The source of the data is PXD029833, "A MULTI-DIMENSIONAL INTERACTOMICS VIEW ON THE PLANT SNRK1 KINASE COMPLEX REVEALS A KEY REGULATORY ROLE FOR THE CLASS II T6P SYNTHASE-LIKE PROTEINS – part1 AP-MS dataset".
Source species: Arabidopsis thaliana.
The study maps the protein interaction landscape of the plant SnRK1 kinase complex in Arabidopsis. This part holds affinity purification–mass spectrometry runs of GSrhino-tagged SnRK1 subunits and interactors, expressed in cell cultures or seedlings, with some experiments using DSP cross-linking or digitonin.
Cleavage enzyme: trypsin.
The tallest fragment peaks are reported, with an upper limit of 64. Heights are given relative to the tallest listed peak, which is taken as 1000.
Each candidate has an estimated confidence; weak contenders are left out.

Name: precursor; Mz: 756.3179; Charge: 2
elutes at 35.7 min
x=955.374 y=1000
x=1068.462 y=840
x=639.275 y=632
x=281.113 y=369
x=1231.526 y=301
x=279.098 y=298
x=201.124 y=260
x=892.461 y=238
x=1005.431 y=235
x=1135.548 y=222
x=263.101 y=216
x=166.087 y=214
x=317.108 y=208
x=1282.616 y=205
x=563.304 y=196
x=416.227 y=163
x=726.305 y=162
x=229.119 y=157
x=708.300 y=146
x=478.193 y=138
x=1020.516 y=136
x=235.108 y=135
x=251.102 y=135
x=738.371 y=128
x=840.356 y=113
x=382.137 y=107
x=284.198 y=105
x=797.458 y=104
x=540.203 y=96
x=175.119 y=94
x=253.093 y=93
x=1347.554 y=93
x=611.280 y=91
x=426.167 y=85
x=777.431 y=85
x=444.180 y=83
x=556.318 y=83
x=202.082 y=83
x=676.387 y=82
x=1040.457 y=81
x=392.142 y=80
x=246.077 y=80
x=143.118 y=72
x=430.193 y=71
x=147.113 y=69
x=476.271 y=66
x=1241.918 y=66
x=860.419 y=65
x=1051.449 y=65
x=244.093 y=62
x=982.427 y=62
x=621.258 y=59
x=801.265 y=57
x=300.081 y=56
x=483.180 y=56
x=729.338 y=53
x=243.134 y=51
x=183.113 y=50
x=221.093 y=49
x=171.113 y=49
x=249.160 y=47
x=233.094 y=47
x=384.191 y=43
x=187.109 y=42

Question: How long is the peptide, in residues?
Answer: 13 amino acid residues.

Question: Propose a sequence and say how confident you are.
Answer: HDETGVSNDLYDF
Assignment confidence: 99%
Alternative assignments: none

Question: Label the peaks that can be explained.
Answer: 166.087 y1, 187.109 int VS, 201.124 int DL-CO, 202.082 int SN, 229.119 int DL, 251.102 int YD-CO, 253.093 b2, 263.101 y2-H2O, 279.098 int YD, 281.113 y2, 317.108 int SND, 382.137 b3, 426.167 y3-H2O, 430.193 int SNDL, 444.180 y3, 478.193 b9++, 483.180 b4, 540.203 b5, 611.280 a6, 621.258 b6-H2O, 639.275 b6, 708.300 b7-H2O, 726.305 b7, 840.356 b8, 955.374 b9, 1068.462 b10, 1231.526 b11

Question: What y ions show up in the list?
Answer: y1, y2 and y3.